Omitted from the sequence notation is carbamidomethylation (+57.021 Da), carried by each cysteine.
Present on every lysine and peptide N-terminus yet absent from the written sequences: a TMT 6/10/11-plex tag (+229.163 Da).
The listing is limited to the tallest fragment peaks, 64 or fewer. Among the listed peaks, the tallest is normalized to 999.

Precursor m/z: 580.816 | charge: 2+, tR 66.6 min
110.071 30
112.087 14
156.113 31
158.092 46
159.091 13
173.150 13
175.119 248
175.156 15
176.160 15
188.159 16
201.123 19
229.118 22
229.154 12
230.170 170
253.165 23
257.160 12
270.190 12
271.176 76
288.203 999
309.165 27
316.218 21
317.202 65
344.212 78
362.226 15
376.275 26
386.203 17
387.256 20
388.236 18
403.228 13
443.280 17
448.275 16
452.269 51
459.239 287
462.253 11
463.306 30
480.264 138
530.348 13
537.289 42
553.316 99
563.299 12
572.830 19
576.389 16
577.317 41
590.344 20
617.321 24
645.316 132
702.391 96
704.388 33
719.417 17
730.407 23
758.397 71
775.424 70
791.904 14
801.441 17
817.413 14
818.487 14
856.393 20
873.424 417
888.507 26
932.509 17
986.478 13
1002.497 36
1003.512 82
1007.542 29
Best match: NDWLDLR
P(correct): 99%
Not ruled out: n/a
PTMs: only the fixed ones; Intensity explained: 70%; Cleavages seen: 6 of 6; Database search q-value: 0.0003; Neutral mass: 1159.617 Da; Order not shown by the fragments: none
Labelled peaks: 112.087 -> imm R-NH3, 158.092 -> y1-NH3, 159.091 -> imm W, 175.119 -> y1, 201.123 -> LD-CO internal, 229.118 -> LD internal, 230.170 -> cleaved tag, 270.190 -> y2-H2O, 271.176 -> y2-NH3, 288.203 -> y2, 316.218 -> a1, 344.212 -> b1, 386.203 -> y3-NH3, 403.228 -> y3, 459.239 -> b2, 617.321 -> a3, 645.316 -> b3, 702.391 -> y5, 730.407 -> a4, 758.397 -> b4, 817.413 -> y6, 856.393 -> b5-NH3, 873.424 -> b5

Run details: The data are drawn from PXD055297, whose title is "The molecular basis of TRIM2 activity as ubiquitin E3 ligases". Organisms in this study: Homo sapiens and Mus musculus. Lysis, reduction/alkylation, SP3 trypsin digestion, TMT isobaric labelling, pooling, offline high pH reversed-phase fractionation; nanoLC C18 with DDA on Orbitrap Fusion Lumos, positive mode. Recorded for this sample: method: TMT isobaric labelling, high pH reversed-phase fractionation, nanoLC-MS/MS DDA; fraction: fraction 11. The digesting enzyme was trypsin. Ions fragmented via HCD.